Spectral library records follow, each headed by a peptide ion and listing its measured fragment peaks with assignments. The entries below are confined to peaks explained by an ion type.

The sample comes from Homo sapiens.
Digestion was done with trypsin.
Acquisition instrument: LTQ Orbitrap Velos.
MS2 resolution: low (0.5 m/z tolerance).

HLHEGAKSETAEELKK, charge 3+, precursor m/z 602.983
223.0 ... 8 a2
251.0 ... 14 b2
387.1 ... 10 b7++
495.1 ... 4 b9++
517.8 ... 10 y9++
581.1 ... 9 b11++
645.1 ... 4 b6
645.8 ... 14 y12++ or b12++
646.3 ... 7 y5
710.4 ... 28 b13++ or y13++
717.3 ... 5 y6
757.7 ... 9 b14-H2O++
766.9 ... 30 b14++
773.3 ... 5 b7
778.9 ... 100 y14++
818.4 ... 5 y7
830.8 ... 31 b15++
835.4 ... 17 y15++
1034.4 ... 5 y9
P(correct): 99%